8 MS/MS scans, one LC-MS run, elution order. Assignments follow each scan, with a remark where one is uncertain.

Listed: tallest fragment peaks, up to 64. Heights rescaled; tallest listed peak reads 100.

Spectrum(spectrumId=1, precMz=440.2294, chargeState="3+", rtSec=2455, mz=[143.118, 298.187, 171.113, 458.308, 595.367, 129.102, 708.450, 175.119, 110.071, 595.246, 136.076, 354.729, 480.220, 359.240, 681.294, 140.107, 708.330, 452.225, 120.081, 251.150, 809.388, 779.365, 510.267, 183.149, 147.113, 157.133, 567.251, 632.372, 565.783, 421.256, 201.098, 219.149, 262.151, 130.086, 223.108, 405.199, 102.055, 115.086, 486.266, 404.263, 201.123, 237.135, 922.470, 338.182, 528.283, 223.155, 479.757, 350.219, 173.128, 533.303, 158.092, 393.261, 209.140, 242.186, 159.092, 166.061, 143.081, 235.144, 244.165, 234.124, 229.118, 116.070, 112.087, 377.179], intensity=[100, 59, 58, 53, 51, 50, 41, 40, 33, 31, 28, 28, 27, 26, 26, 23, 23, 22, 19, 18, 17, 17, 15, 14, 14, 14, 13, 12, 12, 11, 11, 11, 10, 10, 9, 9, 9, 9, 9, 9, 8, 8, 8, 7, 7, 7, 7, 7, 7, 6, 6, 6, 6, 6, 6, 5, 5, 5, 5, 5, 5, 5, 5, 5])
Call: GLEPLKNN(+0.98)NYR - 95%
Modified residues: deamidation on N8
Bonds covered: 9 of 10
Source protein: Glutamate--cysteine ligase catalytic subunit (GCLC, P48506)
Neutral mass: 1317.666 Da
Residues the ladder does not order: G1-L2
Matched peaks: 102.055 imm(E), 112.087 imm(R-NH3), 136.076 imm(Y), 143.118 a2, 158.092 y1-NH3, 171.113 b2, 175.119 y1, 338.182 y2, 405.199 y6^2, 452.225 y3, 510.267 y8^2, 565.783 y9-H2O^2, 567.251 y4, 681.294 y5, 809.388 y6, 922.470 y7

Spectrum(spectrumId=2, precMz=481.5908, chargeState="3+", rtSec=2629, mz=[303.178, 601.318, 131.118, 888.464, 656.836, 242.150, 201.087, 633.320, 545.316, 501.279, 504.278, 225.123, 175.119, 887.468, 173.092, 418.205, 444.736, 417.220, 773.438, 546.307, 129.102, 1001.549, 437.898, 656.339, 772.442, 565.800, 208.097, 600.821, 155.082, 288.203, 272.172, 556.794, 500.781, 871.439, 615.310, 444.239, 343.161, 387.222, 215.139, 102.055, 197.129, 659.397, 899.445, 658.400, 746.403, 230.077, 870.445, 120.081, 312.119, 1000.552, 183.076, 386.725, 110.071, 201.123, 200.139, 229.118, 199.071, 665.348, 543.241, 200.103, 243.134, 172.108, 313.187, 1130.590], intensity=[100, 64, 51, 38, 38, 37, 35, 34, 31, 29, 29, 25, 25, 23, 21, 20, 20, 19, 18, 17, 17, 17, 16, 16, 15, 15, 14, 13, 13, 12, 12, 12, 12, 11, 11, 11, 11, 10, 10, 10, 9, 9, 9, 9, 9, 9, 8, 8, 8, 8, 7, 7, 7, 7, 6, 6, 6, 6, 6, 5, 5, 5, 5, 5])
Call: LQAEIDNIKN(+0.98)QR - 90%; alternatively LQAEIDN(+0.98)IKNQR - 5%
Same sequence; the site is what is uncertain.
Modified residues: deamidation on N10
Bonds covered: 11 of 11
Source protein: Keratin, type II cytoskeletal 7 (KRT7, P08729)
Neutral mass: 1441.751 Da
Residues the ladder does not order: none
Matched peaks under the best match: 102.055 imm(E), 172.108 int QA-CO, 173.092 int AE-CO, 175.119 y1, 183.076 int AE-H2O, 200.103 int QA, 201.087 int AE, 201.123 int ID-CO, 225.123 b2-NH3, 229.118 int ID, 230.077 int DN, 242.150 b2, 303.178 y2, 313.187 b3, 387.222 y6^2, 418.205 y3, 444.736 y7^2, 501.279 y8^2, 504.278 b9-H2O^2, 546.307 y4, 556.794 y9-H2O^2, 565.800 y9^2, 601.318 y10^2, 656.339 y11-H2O^2, 656.836 y11-NH3^2, 659.397 y5, 665.348 y11^2, 773.438 y6, 870.445 y7-H2O, 871.439 y7-NH3, 888.464 y7, 1001.549 y8, 1130.590 y9

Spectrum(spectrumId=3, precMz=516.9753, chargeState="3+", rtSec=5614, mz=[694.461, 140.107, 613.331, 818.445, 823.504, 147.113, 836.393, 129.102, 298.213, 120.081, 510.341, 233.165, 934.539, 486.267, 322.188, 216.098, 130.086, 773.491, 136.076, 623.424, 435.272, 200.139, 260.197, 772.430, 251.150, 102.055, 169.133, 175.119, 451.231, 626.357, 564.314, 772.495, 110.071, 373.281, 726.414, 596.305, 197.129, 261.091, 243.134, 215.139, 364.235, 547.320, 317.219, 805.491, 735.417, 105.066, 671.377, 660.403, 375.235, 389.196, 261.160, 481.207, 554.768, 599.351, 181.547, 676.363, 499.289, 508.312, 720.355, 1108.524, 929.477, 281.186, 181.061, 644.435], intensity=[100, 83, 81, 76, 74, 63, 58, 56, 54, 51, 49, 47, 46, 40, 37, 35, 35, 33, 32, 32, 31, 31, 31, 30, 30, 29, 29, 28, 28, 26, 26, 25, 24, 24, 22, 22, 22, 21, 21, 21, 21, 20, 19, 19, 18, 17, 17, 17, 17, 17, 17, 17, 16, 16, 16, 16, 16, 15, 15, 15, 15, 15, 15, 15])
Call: LK(+56.03)GSGNLEAIHIIK - 25%
Neutral mass: 1547.904 Da
Matched peaks: 102.055 imm(E), 110.071 imm(H), 129.102 y1-H2O, 130.086 y1-NH3, 147.113 y1, 260.197 y2, 281.186 b2-NH3, 298.213 b2, 322.188 int AIH, 364.235 int IHI, 373.281 y3, 435.272 int AIHI, 451.231 int EAIH, 499.289 b5, 510.341 y4, 596.305 b6-NH3, 613.331 b6, 623.424 y5, 626.357 y12^2, 694.461 y6, 726.414 b7, 805.491 y7-H2O, 823.504 y7

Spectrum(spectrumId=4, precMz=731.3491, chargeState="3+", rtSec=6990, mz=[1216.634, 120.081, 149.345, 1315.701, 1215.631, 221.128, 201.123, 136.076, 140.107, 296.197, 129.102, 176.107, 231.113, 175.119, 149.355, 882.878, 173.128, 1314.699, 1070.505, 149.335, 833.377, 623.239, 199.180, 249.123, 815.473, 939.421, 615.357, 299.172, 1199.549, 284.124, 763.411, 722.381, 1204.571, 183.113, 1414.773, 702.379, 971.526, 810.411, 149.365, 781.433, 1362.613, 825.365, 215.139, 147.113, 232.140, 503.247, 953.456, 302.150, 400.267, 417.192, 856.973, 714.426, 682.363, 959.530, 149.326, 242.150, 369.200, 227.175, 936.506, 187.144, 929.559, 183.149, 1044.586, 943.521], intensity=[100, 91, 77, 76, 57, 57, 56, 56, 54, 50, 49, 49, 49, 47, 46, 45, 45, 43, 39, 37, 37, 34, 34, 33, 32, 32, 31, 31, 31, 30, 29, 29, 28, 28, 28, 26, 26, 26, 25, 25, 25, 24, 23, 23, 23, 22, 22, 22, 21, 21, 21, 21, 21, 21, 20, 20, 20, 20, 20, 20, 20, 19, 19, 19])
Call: VTLLDASEYEC(+57.02)EVEK(+56.03)HGR selected as M+1 - 90%
Modified residues: carbamidomethylation on C11 and propionylation on K15
Bonds covered: 12 of 17
Source protein: Band 4.1-like protein 1 (EPB41L1, Q9H4G0)
Neutral mass: 2191.025 Da (M+1 peak)
Residues the ladder does not order: V1-T2, A6-E8, C11-E12, E14-K15
Matched peaks: 136.076 imm(Y), 173.128 a2, 175.119 y1, 183.113 b2-H2O, 201.123 b2, 232.140 y2, 296.197 b3-H2O, 369.200 y3, 682.363 y5, 781.433 y6, 825.365 y13^2, 882.878 y14^2, 939.421 y15^2, 1070.505 y8, 1199.549 y9, 1362.613 y10

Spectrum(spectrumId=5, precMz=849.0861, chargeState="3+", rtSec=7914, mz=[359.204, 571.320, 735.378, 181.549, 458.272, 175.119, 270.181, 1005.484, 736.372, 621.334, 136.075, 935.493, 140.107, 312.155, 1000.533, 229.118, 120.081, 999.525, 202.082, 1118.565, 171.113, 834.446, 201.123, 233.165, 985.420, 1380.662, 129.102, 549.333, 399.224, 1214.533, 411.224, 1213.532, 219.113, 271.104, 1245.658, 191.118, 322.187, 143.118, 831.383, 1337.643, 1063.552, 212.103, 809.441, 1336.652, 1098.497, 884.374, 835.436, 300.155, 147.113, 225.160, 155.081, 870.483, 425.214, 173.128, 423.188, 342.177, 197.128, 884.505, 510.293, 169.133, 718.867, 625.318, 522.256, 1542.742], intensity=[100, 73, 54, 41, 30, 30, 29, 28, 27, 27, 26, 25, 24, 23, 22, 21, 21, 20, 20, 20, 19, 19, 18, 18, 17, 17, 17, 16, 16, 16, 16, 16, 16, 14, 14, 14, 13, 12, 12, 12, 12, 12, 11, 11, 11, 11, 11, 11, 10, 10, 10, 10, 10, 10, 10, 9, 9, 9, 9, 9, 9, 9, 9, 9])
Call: GLVEPVDVVDN(+0.98)ADGTQTVNYVPSR - 95%
Modified residues: deamidation on N11
Bonds covered: 13 of 23
Source protein: Filamin-A (FLNA, P21333)
Neutral mass: 2544.236 Da
Residues the ladder does not order: G1-L2, P5-V8, V9-A12, D13-T15, P22-S23
Matched peaks: 136.075 imm(Y), 143.118 a2, 171.113 b2, 175.119 y1, 270.181 b3, 312.155 int PVD, 342.177 y3-NH3, 359.204 y3, 399.224 b4, 411.224 int PVDV, 458.272 y4, 510.293 int PVDVV, 621.334 y5, 625.318 int PVDVVD, 735.378 y6, 809.441 b8, 834.446 y7, 935.493 y8, 1063.552 y9, 1336.652 y12

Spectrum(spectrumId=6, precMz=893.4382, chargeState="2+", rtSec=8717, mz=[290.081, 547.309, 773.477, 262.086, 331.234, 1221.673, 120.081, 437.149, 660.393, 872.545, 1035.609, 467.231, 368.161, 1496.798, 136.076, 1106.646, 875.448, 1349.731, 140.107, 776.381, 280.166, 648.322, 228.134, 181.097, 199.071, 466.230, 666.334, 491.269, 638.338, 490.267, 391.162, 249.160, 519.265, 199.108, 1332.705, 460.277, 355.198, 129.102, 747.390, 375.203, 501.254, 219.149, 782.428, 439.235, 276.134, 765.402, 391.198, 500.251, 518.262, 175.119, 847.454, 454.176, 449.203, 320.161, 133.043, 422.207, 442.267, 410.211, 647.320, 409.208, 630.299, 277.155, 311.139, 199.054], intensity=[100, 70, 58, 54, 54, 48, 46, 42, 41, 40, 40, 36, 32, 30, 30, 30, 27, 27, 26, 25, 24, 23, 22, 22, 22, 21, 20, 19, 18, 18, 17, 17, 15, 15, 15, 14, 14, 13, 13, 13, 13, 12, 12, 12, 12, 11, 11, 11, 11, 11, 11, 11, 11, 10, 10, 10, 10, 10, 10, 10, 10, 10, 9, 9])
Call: C(+57.02)EFQDAYVLLSEK(+56.03)K - 85%
Modified residues: carbamidomethylation on C1 and propionylation on K13
Bonds covered: 11 of 13
Source protein: 60 kDa heat shock protein, mitochondrial (HSPD1, P10809)
Neutral mass: 1784.862 Da
Residues the ladder does not order: C1-E2, K13-K14
Matched peaks: 120.081 imm(F), 129.102 y1-H2O, 133.043 a1, 136.076 imm(Y), 262.086 a2, 276.134 int FQ, 290.081 b2, 331.234 y2, 391.162 int FQD, 437.149 b3, 442.267 y3-H2O, 449.203 int DAYV, 460.277 y3, 547.309 y4, 660.393 y5, 773.477 y6, 872.545 y7, 1035.609 y8, 1106.646 y9, 1221.673 y10, 1332.705 y11-NH3, 1349.731 y11, 1496.798 y12

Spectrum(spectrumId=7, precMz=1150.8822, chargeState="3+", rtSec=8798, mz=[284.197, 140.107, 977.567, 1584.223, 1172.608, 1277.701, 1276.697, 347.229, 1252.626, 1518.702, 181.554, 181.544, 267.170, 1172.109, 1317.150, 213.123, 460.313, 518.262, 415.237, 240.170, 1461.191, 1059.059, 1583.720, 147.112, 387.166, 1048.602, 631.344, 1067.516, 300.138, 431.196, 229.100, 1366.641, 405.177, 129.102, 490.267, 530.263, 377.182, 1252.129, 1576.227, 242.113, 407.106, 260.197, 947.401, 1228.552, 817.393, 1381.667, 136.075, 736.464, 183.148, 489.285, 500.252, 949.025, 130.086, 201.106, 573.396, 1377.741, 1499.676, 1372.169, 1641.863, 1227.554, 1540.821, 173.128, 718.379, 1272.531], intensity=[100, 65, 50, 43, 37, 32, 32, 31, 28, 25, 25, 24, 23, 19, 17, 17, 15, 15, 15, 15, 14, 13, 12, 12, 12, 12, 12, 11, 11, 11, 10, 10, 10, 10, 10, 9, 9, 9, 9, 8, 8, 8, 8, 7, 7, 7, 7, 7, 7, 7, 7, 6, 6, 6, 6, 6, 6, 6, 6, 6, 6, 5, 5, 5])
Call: VK(+56.03)MDC(+57.02)QEC(+57.02)PEGYRVTYTPMAPGSYLISIK selected as M+1 - 90%
Modified residues: propionylation on K2, carbamidomethylation on C5 and carbamidomethylation on C8
Bonds covered: 19 of 28
Source protein: Filamin-A (FLNA, P21333)
Neutral mass: 3449.625 Da (M+1 peak)
Residues the ladder does not order: V1-K2, C5-E7, P9-E10, G11-Y12, R13-V14, P18-M19, P21-S23
Matched peaks: 129.102 y1-H2O, 130.086 y1-NH3, 136.075 imm(Y), 147.112 y1, 201.106 int PM-CO, 229.100 int PM, 242.113 int PGS, 260.197 y2, 267.170 b2-NH3, 284.197 b2, 300.138 int PMA, 347.229 y3, 405.177 int PGSY, 407.106 int MDC(+57.02), 415.237 b3, 431.196 int K(+56.03)MD, 460.313 y4, 489.285 y9^2, 518.262 int PGSYL, 530.263 b4, 573.396 y5, 631.344 int PGSYLI, 736.464 y6, 947.401 b7, 949.025 y17^2, 977.567 y9, 1048.602 y10, 1059.059 y19^2, 1172.109 y21^2, 1172.608 y21^2 M+1, 1252.129 y22^2, 1252.626 y22^2 M+1, 1276.697 y12, 1277.701 y12 M+1, 1372.169 y24-NH3^2, 1377.741 y13, 1540.821 y14, 1583.720 y27^2, 1584.223 y27^2 M+1, 1641.863 y15

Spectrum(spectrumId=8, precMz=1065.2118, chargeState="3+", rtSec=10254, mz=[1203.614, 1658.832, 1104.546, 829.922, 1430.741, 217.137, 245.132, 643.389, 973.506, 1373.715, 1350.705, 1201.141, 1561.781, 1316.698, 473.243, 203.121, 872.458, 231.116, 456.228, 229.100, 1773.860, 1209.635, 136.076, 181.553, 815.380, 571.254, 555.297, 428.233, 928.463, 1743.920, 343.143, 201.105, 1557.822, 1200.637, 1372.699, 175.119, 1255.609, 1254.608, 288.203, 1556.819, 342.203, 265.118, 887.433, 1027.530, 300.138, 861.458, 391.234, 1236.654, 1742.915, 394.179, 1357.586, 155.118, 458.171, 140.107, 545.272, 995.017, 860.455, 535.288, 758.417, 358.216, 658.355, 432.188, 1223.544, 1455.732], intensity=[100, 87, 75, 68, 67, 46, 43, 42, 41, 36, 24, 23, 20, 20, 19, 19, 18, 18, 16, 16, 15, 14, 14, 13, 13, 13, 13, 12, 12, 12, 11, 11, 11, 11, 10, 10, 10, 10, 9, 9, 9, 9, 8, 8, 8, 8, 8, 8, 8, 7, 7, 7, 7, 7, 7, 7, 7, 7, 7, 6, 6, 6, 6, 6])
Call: VMYTPMAPGNYLISVK(+56.03)YGGPNHIVGSPFK - 40%
Neutral mass: 3192.614 Da
Matched peaks: 136.076 imm(Y), 203.121 a2, 231.116 b2, 391.234 y3, 394.179 b3, 535.288 y5, 1200.637 y22^2, 1201.141 y22^2 M+1, 1209.635 y12, 1372.699 y13, 1556.819 y14, 1557.822 y14 M+1, 1742.915 y16, 1743.920 y16 M+1

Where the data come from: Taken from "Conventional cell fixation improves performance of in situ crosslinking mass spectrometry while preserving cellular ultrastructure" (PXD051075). Organisms in this study: Escherichia coli and Homo sapiens. Conditions of this sample: strain: A549; material: cells; treatment: no fixation; dose: 1 mM labeling reagent; time: 30 min labeling; medium: Ham's F-12K with 10% FBS. The proteins underwent trypsin digestion. Acquisition details: instrument Orbitrap Eclipse, fragmentation HCD.